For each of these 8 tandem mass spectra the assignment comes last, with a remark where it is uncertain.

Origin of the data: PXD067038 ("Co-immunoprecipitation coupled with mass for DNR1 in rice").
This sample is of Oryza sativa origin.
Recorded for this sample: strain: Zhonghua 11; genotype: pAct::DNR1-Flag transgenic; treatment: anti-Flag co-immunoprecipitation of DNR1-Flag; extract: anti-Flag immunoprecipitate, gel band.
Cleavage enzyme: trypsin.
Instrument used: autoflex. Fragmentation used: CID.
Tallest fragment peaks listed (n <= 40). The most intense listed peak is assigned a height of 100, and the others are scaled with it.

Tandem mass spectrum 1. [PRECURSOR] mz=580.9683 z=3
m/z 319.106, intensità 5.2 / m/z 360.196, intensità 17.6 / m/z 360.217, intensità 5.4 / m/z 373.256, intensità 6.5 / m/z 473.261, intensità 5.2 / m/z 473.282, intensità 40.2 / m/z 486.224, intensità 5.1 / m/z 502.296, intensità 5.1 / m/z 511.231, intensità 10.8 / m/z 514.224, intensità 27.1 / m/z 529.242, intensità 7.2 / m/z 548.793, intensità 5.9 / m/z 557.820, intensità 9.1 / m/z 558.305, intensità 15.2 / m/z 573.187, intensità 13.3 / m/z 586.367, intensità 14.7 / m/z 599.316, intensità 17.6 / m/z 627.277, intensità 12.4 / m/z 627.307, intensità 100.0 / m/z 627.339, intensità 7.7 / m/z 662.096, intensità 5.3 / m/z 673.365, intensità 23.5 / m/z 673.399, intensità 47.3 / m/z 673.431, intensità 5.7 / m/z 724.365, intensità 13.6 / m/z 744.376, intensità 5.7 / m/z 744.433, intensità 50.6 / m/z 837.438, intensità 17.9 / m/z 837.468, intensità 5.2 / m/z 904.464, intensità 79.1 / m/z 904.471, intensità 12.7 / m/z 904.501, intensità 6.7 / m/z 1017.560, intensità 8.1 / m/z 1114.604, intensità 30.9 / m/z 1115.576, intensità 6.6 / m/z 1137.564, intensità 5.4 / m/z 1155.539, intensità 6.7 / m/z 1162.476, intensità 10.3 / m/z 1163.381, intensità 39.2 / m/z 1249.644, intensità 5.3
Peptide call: (cam)-VQDNIPIC(cam)ASIIGQR - favoured / VQD(cam)NIPIC(cam)ASIIGQR - outside chance
Annotated peaks under the best match: 360.196 y3 | 473.282 y4 | 586.367 y5 | 673.399 y6 | 744.433 y7 | 904.464 y8 | 1017.560 y9 | 1114.604 y10 | 514.224 b4 | 627.307 b5 | 724.365 b6 | 837.438 b7 | 1155.539 b10 | 548.793 y10-H2O++ | 599.316 a5 | 319.106 internal C(cam)AS | 529.242 internal PIC(cam)AS

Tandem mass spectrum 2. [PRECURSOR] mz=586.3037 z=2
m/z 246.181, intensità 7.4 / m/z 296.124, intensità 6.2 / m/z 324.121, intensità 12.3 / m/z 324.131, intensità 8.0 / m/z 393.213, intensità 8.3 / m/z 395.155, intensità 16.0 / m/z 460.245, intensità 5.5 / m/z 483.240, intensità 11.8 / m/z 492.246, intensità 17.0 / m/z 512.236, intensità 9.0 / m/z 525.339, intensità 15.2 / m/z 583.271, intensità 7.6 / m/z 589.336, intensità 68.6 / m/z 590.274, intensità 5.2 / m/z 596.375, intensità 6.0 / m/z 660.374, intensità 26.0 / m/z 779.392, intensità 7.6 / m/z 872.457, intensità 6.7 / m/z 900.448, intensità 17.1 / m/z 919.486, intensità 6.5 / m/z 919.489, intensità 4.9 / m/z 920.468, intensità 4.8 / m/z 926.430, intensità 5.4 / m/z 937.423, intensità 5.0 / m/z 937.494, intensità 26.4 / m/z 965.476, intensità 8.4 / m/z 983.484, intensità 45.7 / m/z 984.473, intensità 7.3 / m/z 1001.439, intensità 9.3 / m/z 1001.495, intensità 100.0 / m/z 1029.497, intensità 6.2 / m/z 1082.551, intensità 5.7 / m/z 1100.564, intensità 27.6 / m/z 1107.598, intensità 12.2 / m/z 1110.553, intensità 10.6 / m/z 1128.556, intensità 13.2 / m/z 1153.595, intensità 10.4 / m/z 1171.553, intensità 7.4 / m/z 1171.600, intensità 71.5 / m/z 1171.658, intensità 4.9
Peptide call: AVET(-h2o)EAPVM(ox)VK - uncertain / AVETE(-h2o)APVM(ox)VK - outside chance / AVE(-h2o)TEAPVM(ox)VK - outside chance
Annotated peaks under the best match: 246.181 y2 | 393.213 y3 | 589.336 y5 | 660.374 y6 | 872.457 y8 | 1001.495 y9 | 1100.564 y10 | 512.236 b5 | 583.271 b6 | 779.392 b8 | 926.430 b9 | 525.339 y5-CH4SO | 596.375 y6-CH4SO | 937.494 y9-CH4SO | 983.484 y9-H2O | 984.473 y9-NH3 | 492.246 y9-H2O++ | 1082.551 y10-H2O | 1171.600 parent

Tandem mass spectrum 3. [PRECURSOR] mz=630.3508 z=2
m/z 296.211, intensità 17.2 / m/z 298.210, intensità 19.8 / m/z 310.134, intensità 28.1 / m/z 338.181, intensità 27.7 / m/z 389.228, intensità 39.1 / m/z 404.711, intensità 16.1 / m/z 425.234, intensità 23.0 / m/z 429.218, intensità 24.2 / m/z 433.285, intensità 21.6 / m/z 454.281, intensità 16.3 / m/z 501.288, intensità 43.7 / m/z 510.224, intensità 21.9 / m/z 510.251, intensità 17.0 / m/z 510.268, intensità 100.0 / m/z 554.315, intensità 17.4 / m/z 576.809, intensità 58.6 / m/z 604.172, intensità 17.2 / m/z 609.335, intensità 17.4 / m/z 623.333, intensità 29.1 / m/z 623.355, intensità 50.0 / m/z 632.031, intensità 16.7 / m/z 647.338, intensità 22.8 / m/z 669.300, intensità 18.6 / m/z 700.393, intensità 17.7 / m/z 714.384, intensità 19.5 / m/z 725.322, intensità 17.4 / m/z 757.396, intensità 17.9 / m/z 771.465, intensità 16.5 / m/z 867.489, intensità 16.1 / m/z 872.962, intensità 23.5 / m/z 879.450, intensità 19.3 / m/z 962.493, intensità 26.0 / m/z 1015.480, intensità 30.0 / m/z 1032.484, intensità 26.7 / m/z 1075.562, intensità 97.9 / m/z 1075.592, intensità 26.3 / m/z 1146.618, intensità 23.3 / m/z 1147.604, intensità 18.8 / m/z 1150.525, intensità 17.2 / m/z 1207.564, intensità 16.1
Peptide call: LALD(-h2o)LEIATYR - uncertain / LALDLE(-h2o)IATYR - outside chance / LALD(-h2o)IEIATYR - outside chance
Annotated peaks under the best match: 338.181 y2 | 510.268 y4 | 623.355 y5 | 962.493 y8 | 1075.592 y9 | 1146.618 y10 | 298.210 b3

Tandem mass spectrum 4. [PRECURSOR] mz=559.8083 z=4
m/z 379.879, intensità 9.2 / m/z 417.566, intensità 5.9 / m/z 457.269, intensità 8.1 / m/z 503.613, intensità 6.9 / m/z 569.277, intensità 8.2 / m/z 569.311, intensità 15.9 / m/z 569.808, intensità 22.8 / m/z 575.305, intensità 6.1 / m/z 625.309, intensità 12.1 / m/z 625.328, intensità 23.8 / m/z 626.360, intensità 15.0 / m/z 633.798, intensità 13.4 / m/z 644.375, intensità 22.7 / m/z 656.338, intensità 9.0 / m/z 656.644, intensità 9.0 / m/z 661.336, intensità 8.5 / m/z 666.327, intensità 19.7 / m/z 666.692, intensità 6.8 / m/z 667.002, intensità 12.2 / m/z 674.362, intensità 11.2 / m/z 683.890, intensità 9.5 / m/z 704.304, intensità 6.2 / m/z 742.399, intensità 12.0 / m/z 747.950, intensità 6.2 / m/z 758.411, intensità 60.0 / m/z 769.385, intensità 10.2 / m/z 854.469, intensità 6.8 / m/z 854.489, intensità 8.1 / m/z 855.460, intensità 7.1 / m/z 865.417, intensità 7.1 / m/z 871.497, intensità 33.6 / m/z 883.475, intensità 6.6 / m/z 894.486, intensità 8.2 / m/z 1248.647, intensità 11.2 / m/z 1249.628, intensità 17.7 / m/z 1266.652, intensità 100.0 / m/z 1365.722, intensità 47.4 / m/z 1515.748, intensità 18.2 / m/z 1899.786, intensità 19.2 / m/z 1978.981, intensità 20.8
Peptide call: HPIKHQ(deam)GLPQEVLNENLLR - favoured / HPIKHQGLPQ(deam)EVLNENLLR - outside chance
Annotated peaks under the best match: 644.375 y5 | 758.411 y6 | 871.497 y7 | 742.399 b6 | 569.311 b10++ | 379.879 b10+++ | 1266.652 b11 | 1365.722 b12 | 626.360 y5-H2O | 854.469 y7-NH3 | 894.486 b8-H2O | 1248.647 b11-H2O | 1249.628 b11-NH3 | 625.328 b11-NH3++ | 674.362 b12-H2O++

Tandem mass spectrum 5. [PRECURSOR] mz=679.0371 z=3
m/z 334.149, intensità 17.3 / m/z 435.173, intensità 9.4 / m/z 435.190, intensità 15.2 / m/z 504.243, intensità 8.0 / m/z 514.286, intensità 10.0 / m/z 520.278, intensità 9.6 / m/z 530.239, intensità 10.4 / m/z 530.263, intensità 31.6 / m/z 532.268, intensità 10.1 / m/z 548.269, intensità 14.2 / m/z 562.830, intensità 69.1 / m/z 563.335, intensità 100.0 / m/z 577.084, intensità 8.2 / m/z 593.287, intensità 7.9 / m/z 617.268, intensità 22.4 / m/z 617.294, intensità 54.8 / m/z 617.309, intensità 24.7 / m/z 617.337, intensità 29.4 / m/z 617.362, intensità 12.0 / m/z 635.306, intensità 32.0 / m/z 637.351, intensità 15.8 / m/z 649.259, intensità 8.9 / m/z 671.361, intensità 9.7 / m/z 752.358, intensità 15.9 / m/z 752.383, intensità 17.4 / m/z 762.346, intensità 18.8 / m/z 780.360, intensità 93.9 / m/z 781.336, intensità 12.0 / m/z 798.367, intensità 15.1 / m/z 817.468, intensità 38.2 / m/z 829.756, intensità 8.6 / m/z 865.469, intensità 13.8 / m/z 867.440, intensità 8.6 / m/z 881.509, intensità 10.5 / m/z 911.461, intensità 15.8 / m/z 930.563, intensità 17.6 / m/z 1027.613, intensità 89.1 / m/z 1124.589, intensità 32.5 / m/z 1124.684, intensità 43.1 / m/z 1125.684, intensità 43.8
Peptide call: (cam)-FETLSYLPPLTVEDLLK - uncertain / FE(cam)TLSYLPPLTVEDLLK - outside chance
Annotated peaks under the best match: 617.362 y5 | 817.468 y7 | 930.563 y8 | 1027.613 y9 | 562.830 y10++ | 435.190 b3 | 548.269 b4 | 635.306 b5 | 798.367 b6 | 911.461 b7 | 530.263 b4-H2O | 617.294 b5-H2O | 780.360 b6-H2O | 520.278 a4

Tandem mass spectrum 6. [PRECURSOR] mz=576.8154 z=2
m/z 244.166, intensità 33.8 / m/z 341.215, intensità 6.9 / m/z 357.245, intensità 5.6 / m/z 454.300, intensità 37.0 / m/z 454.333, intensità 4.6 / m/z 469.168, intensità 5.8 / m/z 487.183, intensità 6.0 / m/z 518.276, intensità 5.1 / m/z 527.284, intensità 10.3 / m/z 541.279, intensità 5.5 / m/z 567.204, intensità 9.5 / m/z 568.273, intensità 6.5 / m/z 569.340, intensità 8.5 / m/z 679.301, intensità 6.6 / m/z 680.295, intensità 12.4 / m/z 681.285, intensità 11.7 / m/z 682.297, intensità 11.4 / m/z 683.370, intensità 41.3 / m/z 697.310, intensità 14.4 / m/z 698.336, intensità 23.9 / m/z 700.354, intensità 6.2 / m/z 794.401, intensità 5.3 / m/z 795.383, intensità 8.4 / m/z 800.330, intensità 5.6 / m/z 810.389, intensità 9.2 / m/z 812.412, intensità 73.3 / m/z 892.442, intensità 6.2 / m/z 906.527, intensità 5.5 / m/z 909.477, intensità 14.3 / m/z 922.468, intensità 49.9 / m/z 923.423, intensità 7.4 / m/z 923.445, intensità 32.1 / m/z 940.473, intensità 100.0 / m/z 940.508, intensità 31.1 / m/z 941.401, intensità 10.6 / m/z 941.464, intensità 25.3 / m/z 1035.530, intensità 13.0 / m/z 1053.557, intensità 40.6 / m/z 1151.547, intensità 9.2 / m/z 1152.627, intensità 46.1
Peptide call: VLQENN(deam)PIPK - probable / VLQEN(deam)NPIPK - outside chance
Annotated peaks under the best match: 244.166 y2 | 357.245 y3 | 454.300 y4 | 569.340 y5 | 683.370 y6 | 812.412 y7 | 940.473 y8 | 1053.557 y9 | 527.284 y9++ | 341.215 b3 | 909.477 b8 | 794.401 y7-H2O | 795.383 y7-NH3 | 922.468 y8-H2O | 923.445 y8-NH3 | 1035.530 y9-H2O | 518.276 y9-H2O++ | 682.297 b6-NH3 | 892.442 b8-NH3 | 1152.627 parent

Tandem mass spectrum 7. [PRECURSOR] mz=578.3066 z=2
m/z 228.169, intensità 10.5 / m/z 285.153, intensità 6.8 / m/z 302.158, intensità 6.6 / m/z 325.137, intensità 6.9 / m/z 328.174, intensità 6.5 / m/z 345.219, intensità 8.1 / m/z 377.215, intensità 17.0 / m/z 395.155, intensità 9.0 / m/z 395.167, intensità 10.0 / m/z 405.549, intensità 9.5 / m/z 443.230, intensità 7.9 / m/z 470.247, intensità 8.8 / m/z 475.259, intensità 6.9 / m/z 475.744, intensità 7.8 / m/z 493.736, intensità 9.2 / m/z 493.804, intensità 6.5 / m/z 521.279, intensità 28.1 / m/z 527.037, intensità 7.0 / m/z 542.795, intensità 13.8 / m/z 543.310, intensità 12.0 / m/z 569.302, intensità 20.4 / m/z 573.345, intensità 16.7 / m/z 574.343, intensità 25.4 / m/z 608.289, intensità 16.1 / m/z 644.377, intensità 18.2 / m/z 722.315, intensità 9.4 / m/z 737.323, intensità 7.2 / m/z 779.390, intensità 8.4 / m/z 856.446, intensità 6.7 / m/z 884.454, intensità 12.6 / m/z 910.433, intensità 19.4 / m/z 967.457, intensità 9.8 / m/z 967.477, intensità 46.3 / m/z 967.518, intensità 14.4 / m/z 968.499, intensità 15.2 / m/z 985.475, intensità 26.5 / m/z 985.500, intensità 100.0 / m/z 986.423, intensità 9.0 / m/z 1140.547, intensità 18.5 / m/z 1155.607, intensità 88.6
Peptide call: AVET(-h2o)EAPVMVK - uncertain / AVETE(-h2o)APVMVK - outside chance / AVE(-h2o)TEAPVMVK - outside chance
Annotated peaks under the best match: 377.215 y3 | 573.345 y5 | 644.377 y6 | 856.446 y8 | 985.500 y9 | 542.795 y10++ | 779.390 b8 | 910.433 b9 | 228.169 y2-H2O | 967.477 y9-H2O | 569.302 parent-H2O++ | 1155.607 parent

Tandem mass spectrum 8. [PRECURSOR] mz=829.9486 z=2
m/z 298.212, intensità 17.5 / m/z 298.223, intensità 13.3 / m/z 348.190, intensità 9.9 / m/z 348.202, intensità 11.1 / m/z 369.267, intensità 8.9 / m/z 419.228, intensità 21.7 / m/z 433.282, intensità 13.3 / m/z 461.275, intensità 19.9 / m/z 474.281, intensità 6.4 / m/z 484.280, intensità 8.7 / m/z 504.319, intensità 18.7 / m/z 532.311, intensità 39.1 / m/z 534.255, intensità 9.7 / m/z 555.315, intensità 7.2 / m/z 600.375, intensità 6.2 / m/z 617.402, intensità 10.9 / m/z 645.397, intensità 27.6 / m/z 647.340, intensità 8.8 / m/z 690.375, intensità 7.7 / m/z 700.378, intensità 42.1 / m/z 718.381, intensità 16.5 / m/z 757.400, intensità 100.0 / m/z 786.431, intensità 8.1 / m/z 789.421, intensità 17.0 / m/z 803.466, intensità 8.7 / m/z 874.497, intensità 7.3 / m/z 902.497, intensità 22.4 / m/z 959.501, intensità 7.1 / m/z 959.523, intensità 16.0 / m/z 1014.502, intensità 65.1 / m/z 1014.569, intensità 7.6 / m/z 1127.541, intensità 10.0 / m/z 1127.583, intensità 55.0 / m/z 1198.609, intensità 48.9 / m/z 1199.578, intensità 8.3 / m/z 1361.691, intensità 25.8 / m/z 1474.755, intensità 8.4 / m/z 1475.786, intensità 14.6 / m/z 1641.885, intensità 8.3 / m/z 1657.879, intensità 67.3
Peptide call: LALYALE(cam)AGPEWIR - favoured
Annotated peaks: 474.281 y3 | 700.378 y5 | 757.400 y6 | 1014.502 y8 | 1127.583 y9 | 1198.609 y10 | 1361.691 y11 | 1474.755 y12 | 298.212 b3 | 461.275 b4 | 532.311 b5 | 645.397 b6 | 902.497 b8 | 959.523 b9 | 433.282 a4 | 504.319 a5 | 617.402 a6 | 874.497 a8 | 348.190 internal ALY | 419.228 internal ALYA | 534.255 internal YALE(cam)